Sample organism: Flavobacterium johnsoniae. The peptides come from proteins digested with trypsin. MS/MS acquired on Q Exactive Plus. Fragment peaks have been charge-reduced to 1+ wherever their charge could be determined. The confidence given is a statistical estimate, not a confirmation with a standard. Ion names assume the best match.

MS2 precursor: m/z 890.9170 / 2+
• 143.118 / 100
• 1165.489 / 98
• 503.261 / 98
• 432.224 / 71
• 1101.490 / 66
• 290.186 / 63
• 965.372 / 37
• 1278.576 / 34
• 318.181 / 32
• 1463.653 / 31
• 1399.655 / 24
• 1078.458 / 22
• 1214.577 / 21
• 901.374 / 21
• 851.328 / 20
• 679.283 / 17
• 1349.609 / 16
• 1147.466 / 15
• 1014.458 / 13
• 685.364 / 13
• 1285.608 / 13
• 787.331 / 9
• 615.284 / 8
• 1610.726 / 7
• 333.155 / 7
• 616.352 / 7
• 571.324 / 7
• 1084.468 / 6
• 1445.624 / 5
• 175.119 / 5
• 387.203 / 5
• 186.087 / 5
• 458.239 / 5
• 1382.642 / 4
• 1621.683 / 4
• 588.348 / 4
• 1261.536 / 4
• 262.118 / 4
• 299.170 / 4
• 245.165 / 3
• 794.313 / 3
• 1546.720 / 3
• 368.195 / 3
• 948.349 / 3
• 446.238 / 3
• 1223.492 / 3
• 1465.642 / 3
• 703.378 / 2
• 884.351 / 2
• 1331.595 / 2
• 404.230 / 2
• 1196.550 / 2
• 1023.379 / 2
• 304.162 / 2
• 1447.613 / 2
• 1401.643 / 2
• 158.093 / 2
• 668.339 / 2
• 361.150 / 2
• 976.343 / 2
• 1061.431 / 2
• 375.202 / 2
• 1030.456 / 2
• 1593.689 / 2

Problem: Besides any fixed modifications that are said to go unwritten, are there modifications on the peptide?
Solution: Yes - carbamidomethylation on the N-terminus and oxidation on M12.

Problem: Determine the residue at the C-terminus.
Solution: Residue: arginine (R).

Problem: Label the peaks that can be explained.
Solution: a1 (143.118), y1-NH3 (158.093), y1 (175.119), internal NA (186.087), internal FN (262.118), a2 (290.186), internal NAI (299.170), y2 (304.162), b2 (318.181), internal FNA (333.155), a3 (404.230), b3 (432.224), internal FNAI (446.238), b4 (503.261), y5-CH4SO (615.284), y5 (679.283), b6-H2O (685.364), b6 (703.378), y7-CH4SO (787.331), y6 (794.313), y7 (851.328), y8-CH4SO (901.374), y8-NH3 (948.349), y8 (965.372), y9-CH4SO (1014.458), y9-NH3 (1061.431), y9 (1078.458), y10-CH4SO (1101.490), y10 (1165.489), y11-CH4SO (1214.577), y11-NH3 (1261.536), y11 (1278.576), y12-CH4SO (1285.608), y12-H2O (1331.595), y12 (1349.609), y13-CH4SO (1399.655), y13 (1463.653), y14-CH4SO (1546.720), y14-NH3 (1593.689), y14 (1610.726)

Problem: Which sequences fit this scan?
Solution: [Carbamidomethyl]-IFNAISLNGDNM[Oxidation]NER
Certainty: 0.90

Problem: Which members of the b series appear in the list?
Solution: b2, b3, b4 and b6.

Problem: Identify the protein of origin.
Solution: Conserved repeat domain protein (Fjoh_3952, A5FCV7), residues 3095 to 3109.